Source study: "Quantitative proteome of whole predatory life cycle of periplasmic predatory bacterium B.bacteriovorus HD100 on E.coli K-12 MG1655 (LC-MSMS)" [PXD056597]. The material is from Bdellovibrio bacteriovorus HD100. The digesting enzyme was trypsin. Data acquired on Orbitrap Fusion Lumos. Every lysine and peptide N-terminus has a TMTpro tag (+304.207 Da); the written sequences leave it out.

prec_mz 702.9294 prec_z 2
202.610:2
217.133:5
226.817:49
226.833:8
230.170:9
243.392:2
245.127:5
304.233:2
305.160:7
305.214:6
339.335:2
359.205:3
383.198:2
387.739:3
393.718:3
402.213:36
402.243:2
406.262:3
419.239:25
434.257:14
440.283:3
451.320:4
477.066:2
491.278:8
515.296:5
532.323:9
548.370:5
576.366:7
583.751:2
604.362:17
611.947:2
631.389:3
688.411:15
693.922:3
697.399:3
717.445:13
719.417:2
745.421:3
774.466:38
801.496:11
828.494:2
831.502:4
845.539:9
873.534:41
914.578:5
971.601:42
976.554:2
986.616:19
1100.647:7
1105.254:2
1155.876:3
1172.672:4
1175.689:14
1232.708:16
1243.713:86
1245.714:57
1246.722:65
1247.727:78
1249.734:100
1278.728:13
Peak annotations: 419.239 y3 +PFR, 532.323 y4 +I, 631.389 y5 +V, 688.411 y6 +G, 801.496 y7 +L, 914.578 y8 +L, 971.601 y9 +G, 434.257 b1 +E, 491.278 b2 +G, 604.362 b3 +L, 717.445 b4 +L, 774.466 b5 +G, 873.534 b6 +V, 986.616 b7 +I, 305.160 y2-NH3, 402.213 y3-NH3, 515.296 y4-NH3, 406.262 a1, 576.366 a3, 845.539 a6, 693.922 p-H2O++, 305.214 cleaved tag
Suggested sequence: EGLLGVIPFR
Estimated confidence: high
Mods: only the fixed ones; Theoretical neutral mass: 1403.8461 Da; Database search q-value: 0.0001; Protein: Chemotaxis protein (cheW, Q6MQA0); Neutral mass: 1403.844 Da; Order taken from the database: P8-R10